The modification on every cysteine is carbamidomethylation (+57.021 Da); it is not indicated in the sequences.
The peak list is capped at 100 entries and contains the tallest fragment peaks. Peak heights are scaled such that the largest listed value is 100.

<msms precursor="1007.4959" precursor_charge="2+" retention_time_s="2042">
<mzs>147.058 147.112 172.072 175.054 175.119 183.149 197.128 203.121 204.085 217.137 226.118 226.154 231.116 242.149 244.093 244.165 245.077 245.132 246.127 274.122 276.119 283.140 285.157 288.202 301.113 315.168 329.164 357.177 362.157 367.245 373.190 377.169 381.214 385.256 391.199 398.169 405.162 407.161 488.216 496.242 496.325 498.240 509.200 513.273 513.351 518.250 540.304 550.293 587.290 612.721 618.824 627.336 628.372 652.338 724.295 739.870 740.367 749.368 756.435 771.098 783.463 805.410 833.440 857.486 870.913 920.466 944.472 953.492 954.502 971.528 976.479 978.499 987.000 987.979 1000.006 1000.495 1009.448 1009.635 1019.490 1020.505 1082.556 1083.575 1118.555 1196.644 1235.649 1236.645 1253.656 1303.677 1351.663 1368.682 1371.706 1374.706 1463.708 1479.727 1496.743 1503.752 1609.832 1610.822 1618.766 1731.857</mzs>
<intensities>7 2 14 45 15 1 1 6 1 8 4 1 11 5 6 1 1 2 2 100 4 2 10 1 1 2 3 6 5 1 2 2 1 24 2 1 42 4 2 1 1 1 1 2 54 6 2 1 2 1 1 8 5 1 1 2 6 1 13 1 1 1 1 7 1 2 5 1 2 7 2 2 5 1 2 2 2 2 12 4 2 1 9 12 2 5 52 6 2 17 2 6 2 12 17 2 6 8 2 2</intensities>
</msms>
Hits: {"[Carbamyl]-MVMIQDGPQNTGADKPLR": "99%"}
PTMs: carbamylation on the N-terminus
Elemental formula: C83H140N26O28S2
Monoisotopic mass: 2012.9772 Da
Mass error: +0.0 ppm
Bond coverage: 16 of 17
Source protein: Far upstream element-binding protein 1 (FUBP1, Q96AE4)
Residues: 219-236
Organism: Homo sapiens
Order not fixed by the main ion series: G12-A13
Interpreted peaks:
- b2, 274.122
- y4, 513.351
- y12, 1253.656
- b1, 175.054
- b3, 405.162
- y3, 385.256
- y14, 1496.743
- y13, 1368.682
- y1, 175.119
- y7, 756.435
- y11, 1196.644
- y14-17, 1479.727
- internal VM, 231.116
- internal MI-28, 217.137
- y12(2+), 627.336
- y15 13C, 1610.822
- a1, 147.058
- y8, 857.486
- y9, 971.528
- b4, 518.250
- internal VM-28, 203.121
- internal QD, 244.093
- internal IQD, 357.177
- y14-17(2+), 740.367
- y15, 1609.832
- y5, 628.372
- y12-17, 1236.645
- internal IQ, 242.149
- internal PQ, 226.118
- internal MIQ, 373.190
- internal MI, 245.132
- a2, 246.127
- y13-17, 1351.663
- y17(2+), 920.466
- y10-17, 1082.556
- internal MIQD, 488.216
- a3, 377.169
- y12-18, 1235.649
- y9-17, 954.502
- internal GPQ, 283.140
- internal ADK, 315.168
- y14-18(2+), 739.870
- internal QDG, 301.113
- y12-17(2+), 618.824
- y15(2+), 805.410
- internal QDGP, 398.169
- y4-17, 496.325
- y2, 288.202
- internal KP, 226.154
- y3-18, 367.245
- y10(2+), 550.293

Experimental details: organism=Homo sapiens. Digested with trypsin. Peptides were fragmented with HCD.